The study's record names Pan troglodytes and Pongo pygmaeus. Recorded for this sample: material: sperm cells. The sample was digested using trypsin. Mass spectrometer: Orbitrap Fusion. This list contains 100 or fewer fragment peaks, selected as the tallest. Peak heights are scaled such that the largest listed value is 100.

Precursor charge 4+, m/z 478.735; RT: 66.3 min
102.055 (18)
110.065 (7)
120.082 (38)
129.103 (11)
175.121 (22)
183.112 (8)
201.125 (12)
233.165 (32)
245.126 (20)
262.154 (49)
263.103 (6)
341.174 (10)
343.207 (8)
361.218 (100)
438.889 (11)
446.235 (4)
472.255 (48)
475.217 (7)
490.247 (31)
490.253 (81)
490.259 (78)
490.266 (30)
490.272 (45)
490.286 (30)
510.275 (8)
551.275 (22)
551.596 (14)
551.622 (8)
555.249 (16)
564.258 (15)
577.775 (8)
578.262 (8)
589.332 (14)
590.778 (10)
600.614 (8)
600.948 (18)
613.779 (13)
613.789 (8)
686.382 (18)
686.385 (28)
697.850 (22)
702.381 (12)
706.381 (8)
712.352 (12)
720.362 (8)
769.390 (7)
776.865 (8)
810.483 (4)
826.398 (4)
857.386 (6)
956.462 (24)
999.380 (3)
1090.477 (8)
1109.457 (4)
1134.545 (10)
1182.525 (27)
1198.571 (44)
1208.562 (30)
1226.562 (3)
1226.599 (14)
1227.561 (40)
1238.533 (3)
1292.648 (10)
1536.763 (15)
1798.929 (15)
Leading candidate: LFDSDPITVTVPVEVSR, carrying a calcium ion in place of two protons (+37.947 Da) at an undetermined site
Probability: 90%
Source protein: Clusterin (CLU, A0A6D2WXD2); Residues: 409-425; Measured neutral mass: 1910.911 Da
Interpreted peaks:
ion	m/z
immonium E	102.055
immonium F	120.082
y1	175.121
a2	233.165
y2-NH3	245.126
y2	262.154
y3-H2O	343.207
y3	361.218
y4-H2O	472.255
y4	490.259
y5	589.332
y6	686.382
y15²⁺	826.398
a11	1198.571
b11-H2O	1208.562
b11	1226.562
y14	1536.763